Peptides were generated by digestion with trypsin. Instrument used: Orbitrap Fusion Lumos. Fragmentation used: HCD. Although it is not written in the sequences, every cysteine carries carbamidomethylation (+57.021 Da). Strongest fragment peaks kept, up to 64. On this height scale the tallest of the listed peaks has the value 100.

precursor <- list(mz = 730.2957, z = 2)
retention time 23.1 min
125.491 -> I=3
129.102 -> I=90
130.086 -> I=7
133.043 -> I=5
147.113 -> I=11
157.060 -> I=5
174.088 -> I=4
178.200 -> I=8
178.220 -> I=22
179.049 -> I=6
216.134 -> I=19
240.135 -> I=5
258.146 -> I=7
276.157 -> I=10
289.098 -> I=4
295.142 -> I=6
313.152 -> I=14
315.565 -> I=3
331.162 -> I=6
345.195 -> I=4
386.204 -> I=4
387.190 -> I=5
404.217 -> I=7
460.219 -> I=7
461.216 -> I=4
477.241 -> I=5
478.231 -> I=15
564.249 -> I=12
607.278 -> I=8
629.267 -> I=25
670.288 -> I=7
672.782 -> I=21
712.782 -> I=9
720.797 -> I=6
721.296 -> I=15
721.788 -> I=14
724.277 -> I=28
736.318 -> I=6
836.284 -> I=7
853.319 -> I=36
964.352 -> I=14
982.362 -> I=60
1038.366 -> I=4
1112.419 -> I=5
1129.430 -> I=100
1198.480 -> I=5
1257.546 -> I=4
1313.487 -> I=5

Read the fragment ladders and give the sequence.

With a charge of 2+, the precursor at m/z 730.2957 amounts to 1458.577 Da as a neutral molecule.

Here is the y series, read from the C-terminus and starting from water plus a proton (19.018):
y1 147.113: +128.095 = K
y2 276.157: +129.044 = E
y3 404.217: +128.060 = Q
y4 564.249: +160.032 = C(+57.02)
y5 724.277: +160.028 = C(+57.02)
y6 853.319: +129.042 = E
y7 982.362: +129.043 = E
y8 1129.430: +147.068 = F
End of the y ladder to MH+: 330.15 = a gap (residues unknown)

The b series goes from the N-terminus, and its starting value is a proton (1.007):
b? 331.162: +330.155 = a gap (residues unknown)
b? 478.231: +147.069 = F
b? 607.278: +129.047 = E
b? 736.318: +129.040 = E
b? 1313.487: +577.169 = a gap (residues unknown)
Difference between MH+ less water and the last b ion: 128.09 = K

These singly charged ions give only part of the sequence: <330.155>FEECCQEK.

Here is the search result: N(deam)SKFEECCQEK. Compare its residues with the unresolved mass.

330.155 = N(deam)SK (calculated 330.154)
Its calculated mass is 1458.576 Da, and the precursor gives 1458.577.

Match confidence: 0.99
Peak identities: 129.102: y(1)-18, 130.086: y(1)-17, 133.043: Imm-C(cam), 147.113: y(1), 216.134: int SK, 258.146: y(2)-18, 276.157: y(2), 289.098: int CQ, 313.152: b(3)-18, 331.162: b(3), 386.204: y(3)-18, 387.190: y(3)-17, 404.217: y(3), 460.219: b(4)-18, 478.231: b(4), 564.249: y(4), 607.278: b(5), 629.267: y(9)^2, 672.782: y(10)^2, 721.296: precursor-18^2, 721.788: precursor-17^2, 724.277: y(5), 736.318: b(6), 836.284: y(6)-17, 853.319: y(6), 964.352: y(7)-18, 982.362: y(7), 1038.366: b(8)-18, 1129.430: y(8), 1313.487: b(10)